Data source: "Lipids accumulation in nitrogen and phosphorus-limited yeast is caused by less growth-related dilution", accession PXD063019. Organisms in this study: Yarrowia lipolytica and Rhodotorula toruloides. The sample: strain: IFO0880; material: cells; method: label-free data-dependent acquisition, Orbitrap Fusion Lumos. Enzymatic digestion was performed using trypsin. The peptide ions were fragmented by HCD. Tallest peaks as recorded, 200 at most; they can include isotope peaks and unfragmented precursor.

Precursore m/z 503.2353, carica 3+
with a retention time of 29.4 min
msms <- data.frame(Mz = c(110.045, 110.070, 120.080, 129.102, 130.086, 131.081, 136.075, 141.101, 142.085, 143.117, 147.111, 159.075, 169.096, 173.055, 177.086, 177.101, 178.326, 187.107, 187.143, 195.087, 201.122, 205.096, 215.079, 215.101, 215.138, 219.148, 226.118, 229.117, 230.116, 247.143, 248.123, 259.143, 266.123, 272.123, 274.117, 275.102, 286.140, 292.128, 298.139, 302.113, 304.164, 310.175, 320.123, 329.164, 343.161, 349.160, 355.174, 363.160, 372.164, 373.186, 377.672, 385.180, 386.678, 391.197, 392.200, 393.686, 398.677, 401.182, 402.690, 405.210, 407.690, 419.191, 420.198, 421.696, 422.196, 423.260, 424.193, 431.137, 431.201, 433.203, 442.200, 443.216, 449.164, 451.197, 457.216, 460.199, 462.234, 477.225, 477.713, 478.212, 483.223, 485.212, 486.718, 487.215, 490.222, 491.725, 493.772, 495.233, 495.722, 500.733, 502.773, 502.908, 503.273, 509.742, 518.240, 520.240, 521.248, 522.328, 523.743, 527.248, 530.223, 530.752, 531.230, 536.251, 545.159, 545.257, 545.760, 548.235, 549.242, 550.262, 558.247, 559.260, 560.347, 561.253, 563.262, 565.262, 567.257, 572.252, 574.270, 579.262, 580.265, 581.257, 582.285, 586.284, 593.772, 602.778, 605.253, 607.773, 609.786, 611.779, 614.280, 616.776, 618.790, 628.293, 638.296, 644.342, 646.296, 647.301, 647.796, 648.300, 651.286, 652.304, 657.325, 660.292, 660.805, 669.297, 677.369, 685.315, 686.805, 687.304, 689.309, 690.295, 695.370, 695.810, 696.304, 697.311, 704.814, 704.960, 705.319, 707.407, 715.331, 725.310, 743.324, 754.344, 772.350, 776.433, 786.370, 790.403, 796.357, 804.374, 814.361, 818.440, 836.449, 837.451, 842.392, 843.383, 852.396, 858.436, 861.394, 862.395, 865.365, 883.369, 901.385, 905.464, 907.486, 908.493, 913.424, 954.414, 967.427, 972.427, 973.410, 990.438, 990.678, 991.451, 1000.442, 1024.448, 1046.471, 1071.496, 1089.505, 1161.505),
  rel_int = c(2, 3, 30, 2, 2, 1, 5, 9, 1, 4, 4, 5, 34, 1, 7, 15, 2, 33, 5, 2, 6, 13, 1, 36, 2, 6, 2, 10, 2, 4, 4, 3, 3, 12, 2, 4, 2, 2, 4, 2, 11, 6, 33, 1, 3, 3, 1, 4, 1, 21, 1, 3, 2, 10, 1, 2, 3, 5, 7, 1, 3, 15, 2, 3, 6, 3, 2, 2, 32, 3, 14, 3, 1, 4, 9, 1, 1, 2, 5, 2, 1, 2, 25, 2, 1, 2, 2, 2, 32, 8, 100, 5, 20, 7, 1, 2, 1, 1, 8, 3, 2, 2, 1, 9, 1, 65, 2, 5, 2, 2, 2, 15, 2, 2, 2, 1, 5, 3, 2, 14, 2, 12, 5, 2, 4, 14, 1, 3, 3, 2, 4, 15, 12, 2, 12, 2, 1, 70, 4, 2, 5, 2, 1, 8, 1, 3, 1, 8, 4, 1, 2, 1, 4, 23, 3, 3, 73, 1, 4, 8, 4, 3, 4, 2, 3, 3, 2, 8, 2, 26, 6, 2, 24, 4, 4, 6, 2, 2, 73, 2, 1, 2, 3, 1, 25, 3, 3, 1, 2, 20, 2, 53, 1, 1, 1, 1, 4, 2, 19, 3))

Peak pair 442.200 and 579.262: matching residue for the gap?
The residue mass of histidine (H) is 137.059, which matches the gap of 137.062.

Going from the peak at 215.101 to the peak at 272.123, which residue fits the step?
The spacing comes out at 57.022. That corresponds to glycine (G), residue mass 57.021.

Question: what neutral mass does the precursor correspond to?
Evaluating 3 × (m/z − 1.00728) gives 1506.684 Da.

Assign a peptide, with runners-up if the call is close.
VDGFVEGPQHGHASA (high)

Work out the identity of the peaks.
ion	m/z
immonium H	110.070
immonium F	120.080
y2-H2O	159.075
DG internal	173.055
y2	177.086
GF-CO internal	177.101
a2	187.107
HG internal	195.087
VE-CO internal	201.122
GF internal	205.096
b2	215.101
FV-CO internal	219.148
PQ internal	226.118
VE internal	229.117
y3-H2O	230.116
FV internal	247.143
y3	248.123
QH internal	266.123
b3	272.123
VEG internal	286.140
GFV internal	304.164
DGF internal	320.123
y4	385.180
a4	391.197
a4 13C	392.200
y8-H2O++	393.686
b4-H2O	401.182
y8++	402.690
b4	419.191
GPQH internal	420.198
y9-H2O++	422.196
y5-H2O	424.193
y9++	431.201
y5	442.200
y10-H2O++	486.718
y10++	495.722
y11-H2O++	536.251
y11++	545.257
y11++ 13C	545.760
y6-H2O	561.253
y6	579.262
y6 13C	580.265
y12-H2O++	609.786
y12++	618.790
PQHGHA internal	628.293
y13-H2O++	638.296
b6	647.301
b6 13C	648.300
y7-H2O	689.309
y7-NH3	690.295
y14-H2O++	695.810
y14++	704.814
y14++ 13C	705.319
precursor++	754.344
y8-H2O	786.370
y8	804.374
y9-H2O	843.383
y9	861.394
y9 13C	862.395
y10-H2O	972.427
y10-NH3	973.410
y10	990.438
y11-H2O	1071.496
y11	1089.505

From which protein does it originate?
Protein phosphatase 2C-domain containing protein (AAT19DRAFT_11667, A0A2S9ZW90, Rhodotorula toruloides), residues 529 to 543 (other genes whose proteins hold it: 1).

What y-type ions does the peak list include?
y2, y3, y4, y5, y6, y8, y9, y10, y11, y12 and y14.

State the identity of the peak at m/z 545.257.
The identity of the m/z 545.257 peak is y11++: the last 11 residues (VEGPQHGHASA), charge 2+.